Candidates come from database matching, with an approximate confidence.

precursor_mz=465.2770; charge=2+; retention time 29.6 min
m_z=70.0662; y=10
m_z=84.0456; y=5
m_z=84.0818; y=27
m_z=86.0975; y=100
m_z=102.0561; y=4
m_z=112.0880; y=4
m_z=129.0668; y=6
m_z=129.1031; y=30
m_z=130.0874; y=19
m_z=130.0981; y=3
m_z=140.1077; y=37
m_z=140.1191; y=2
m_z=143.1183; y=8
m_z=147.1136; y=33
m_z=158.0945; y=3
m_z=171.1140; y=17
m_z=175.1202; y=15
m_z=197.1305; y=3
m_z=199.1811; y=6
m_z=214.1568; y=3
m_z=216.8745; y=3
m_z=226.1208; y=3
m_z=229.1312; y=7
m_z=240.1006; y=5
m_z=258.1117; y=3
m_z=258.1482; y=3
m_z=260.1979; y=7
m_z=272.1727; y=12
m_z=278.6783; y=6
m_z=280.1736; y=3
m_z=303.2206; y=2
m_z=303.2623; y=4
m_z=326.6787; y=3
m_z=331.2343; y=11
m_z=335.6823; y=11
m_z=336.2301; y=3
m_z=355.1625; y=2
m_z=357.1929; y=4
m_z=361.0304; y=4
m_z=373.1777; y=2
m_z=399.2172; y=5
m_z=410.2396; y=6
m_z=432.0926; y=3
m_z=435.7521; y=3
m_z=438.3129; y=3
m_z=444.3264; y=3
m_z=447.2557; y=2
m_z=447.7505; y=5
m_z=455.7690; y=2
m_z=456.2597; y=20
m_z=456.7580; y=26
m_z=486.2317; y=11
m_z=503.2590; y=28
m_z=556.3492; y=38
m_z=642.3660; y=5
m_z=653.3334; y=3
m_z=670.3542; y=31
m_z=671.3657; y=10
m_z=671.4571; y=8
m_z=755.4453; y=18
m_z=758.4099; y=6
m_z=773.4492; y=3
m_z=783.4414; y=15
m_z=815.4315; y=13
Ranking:
* RAEEK(prop)IK | 90%
Mods: propionylation on K5
Molecular formula: C40H72N12O13
Monoisotopic mass: 928.5342 Da
Explained intensity: 52%
Bonds covered: 5 of 6
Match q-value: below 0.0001
Order not shown by the fragments: A2-E3
Fragment assignments: 147.1136: y1 | 260.1979: y2 | 444.3264: y3 | 773.4492: y6 | 357.1929: b3 | 486.2317: b4 | 670.3542: b5 | 335.6823: b5++ | 783.4414: b6 | 129.1031: y1-H2O | 130.0874: y1-NH3 | 755.4453: y6-H2O | 653.3334: b5-NH3 | 326.6787: b5-H2O++ | 642.3660: a5 | 456.7580: precursor-NH3++ | 84.0456: immonium E-H2O | 84.0818: immonium K-NH3 | 86.0975: immonium L/I | 102.0561: immonium E | 112.0880: immonium R-NH3

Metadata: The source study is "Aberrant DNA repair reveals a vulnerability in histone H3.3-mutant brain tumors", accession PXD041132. The sample was sourced from Homo sapiens. Conditions of this sample: strain: U2OS; material: cells (histone gel bands from total extract). The proteins were cleaved with trypsin. Precursors were fragmented using HCD; instrument: Q Exactive HF.